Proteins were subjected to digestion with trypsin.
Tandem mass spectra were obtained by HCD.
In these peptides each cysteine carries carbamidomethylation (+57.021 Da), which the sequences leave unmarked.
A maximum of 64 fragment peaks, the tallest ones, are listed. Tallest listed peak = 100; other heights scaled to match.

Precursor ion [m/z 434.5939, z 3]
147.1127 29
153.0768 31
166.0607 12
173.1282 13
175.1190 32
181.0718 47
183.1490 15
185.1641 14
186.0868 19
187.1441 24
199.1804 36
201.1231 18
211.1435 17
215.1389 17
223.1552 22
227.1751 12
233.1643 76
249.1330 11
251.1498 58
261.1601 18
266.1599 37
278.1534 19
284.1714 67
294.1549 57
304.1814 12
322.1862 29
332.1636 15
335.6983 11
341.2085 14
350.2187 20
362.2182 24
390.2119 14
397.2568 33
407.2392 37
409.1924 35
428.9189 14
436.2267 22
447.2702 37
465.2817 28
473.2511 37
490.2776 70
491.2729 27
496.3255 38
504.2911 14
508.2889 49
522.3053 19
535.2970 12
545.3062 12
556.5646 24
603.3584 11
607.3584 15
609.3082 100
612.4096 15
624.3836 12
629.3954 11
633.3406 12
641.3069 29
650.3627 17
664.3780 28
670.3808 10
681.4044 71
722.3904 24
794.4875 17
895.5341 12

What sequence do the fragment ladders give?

The precursor has m/z 434.5939 and charge 3+, which gives a neutral mass of 1300.760 Da.

For the y series, read from the C-terminus and start from water plus a proton (19.018):
y1 147.1127: +128.0949 = K
y2 284.1714: +137.0587 = H
y3 397.2568: +113.0854 = L/I
y4 496.3255: +99.0687 = V
y5 624.3836: +128.0581 = Q
y6 681.4044: +57.0208 = G
y7 794.4875: +113.0831 = L/I
y8 895.5341: +101.0466 = T
Beyond the last y ion, up to the whole peptide (MH+): 406.23 = a gap of unknown composition

Reading from the N-terminal end, the b series starts at a proton (1.007):
b1 181.0718: +180.0645 = H with the terminal +43.01
b2 294.1549: +113.0831 = L/I
b3 407.2392: +113.0843 = L/I
b4 508.2889: +101.0497 = T

The matching peptide is (+43.01)-HIITLGQVIHK; 1300.762 Da is its calculated mass. The ladders do not distinguish L from I.

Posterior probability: 0.99
Ion assignments: y6 681.4044, b4-18 490.2776, y2 284.1714, internal-IH 251.1498, b2 294.1549, b4 508.2889, b1 181.0718, y4 496.3255, a2 266.1599, b3 407.2392, internal-II-28 199.1804, y3 397.2568, a1 153.0768, y1 147.1127, y6-17 664.3780, internal-IT-28 187.1441, internal-IH-28 223.1552, internal-VIH 350.2187, internal-GQ 186.0868, internal-IT 215.1389, y7 794.4875, y5-17 607.3584, y6^2+ 341.2085, precursor-17^3+ 428.9189, internal-II 227.1751, y5-17^2+ 304.1814, y8 895.5341, y5 624.3836, b5-18 603.3584